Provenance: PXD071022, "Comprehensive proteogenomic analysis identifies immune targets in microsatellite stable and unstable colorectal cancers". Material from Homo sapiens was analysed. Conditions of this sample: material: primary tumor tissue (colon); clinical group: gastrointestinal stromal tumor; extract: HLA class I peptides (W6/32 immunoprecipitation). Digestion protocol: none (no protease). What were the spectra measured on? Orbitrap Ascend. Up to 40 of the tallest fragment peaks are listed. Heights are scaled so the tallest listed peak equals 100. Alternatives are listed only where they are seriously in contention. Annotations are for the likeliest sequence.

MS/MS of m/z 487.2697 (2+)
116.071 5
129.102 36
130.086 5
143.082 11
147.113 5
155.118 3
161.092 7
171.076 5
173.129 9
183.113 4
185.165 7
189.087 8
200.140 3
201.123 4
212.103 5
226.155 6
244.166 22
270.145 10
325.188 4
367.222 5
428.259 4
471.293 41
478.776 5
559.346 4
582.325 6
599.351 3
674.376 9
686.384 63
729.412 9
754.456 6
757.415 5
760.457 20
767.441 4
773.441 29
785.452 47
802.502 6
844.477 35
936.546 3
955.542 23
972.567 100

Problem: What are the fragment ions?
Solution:
m/z 147.113: y1
m/z 471.293: y4
m/z 599.351: y5
m/z 686.384: y6
m/z 785.452: y7
m/z 189.087: b2
m/z 129.102: y1-H2O
m/z 130.086: y1-NH3
m/z 582.325: y5-NH3
m/z 767.441: y7-H2O
m/z 171.076: b2-H2O
m/z 270.145: b3-H2O
m/z 161.092: a2
m/z 325.188: internal PNL

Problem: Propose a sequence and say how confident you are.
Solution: STVSQPNLK
Assignment confidence: near certain, 99%
Likely co-fragmented peptide: KAVDITTPK [z=2] - b2 200.140, y2 244.166, y5 559.346, y6 674.376, b7 729.412, y7 773.441, y8 844.477